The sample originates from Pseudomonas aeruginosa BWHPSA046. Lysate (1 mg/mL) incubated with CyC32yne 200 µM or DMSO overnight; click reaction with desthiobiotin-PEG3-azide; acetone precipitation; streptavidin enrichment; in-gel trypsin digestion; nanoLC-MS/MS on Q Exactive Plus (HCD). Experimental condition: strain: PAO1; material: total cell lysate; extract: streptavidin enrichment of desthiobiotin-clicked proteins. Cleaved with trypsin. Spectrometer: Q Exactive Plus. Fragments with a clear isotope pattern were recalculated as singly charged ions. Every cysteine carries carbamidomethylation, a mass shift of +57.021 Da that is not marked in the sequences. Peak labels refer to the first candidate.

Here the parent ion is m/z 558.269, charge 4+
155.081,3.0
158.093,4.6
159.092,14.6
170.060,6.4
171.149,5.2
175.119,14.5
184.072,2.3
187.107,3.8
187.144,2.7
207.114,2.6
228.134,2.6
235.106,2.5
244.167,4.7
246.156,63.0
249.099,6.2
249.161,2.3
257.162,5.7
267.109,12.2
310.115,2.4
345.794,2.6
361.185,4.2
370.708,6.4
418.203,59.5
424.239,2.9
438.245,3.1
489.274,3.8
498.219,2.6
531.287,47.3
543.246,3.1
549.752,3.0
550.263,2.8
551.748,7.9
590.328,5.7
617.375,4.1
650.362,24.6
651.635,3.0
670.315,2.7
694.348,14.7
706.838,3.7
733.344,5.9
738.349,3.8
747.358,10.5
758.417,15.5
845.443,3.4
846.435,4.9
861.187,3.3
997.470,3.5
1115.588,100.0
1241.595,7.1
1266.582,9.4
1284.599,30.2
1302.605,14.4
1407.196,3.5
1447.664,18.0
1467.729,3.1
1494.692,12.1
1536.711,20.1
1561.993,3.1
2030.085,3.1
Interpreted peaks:
m/z 158.093: y1-NH3
m/z 175.119: y1
m/z 207.114: internal-YA-CO
m/z 235.106: internal-YA
m/z 246.156: y2
m/z 249.099: b2-H2O
m/z 267.109: b2
m/z 361.185: y3
m/z 418.203: y4
m/z 531.287: y5
m/z 551.748: b9²⁺
m/z 694.348: y6
m/z 733.344: b12²⁺
m/z 997.470: y9-H2O
m/z 1284.599: b11-H2O
m/z 1302.605: b11
m/z 1447.664: b12-H2O
m/z 1536.711: b13
Putative IDs:
* EHSDK[Carbamyl]PLHDISYAYLGDAR (85%)
* other (15%)
PTMs: carbamylation on K5
Calculated mass: 2229.0451 Da
Intensity explained: 51%
Protein: Ornithine carbamoyltransferase, catabolic (arcB, P08308)
Residues: 148-166
Taxon: Pseudomonas aeruginosa
Observed mass: 2229.047 Da
Order taken from the database: E1-H2, S3-D9, I10-S11